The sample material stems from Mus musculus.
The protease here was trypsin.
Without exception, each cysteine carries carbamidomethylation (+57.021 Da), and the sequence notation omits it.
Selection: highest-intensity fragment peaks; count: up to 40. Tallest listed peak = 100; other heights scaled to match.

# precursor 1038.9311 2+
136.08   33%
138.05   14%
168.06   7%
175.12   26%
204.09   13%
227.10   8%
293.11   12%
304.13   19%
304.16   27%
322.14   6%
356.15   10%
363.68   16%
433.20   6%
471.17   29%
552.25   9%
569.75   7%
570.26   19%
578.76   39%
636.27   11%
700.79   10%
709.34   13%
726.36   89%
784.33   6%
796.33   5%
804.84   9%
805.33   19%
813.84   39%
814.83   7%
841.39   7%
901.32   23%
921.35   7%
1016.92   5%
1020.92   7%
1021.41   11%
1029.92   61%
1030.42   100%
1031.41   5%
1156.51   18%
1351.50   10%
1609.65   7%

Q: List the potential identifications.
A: GTYEPEEDWEDHREER
Reliability: 0.99

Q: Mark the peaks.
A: 175.12: y1, 304.16: y2, 433.20: y3, 726.36: y5, 841.39: y6, 1156.51: y8, 578.76: y8++, 636.27: y9++, 700.79: y10++, 813.84: y12++, 322.14: b3, 921.35: b8, 1351.50: b11, 709.34: y5-NH3, 569.75: y8-H2O++, 1609.65: y12-NH3, 804.84: y12-H2O++, 805.33: y12-NH3++, 304.13: b3-H2O, 1029.92: precursor-H2O++, 1030.42: precursor-NH3++, 227.10: int. EP, 293.11: int. YE, 356.15: int. EPE, 471.17: int. PEED, 552.25: int. HREE, 136.08: imm. Y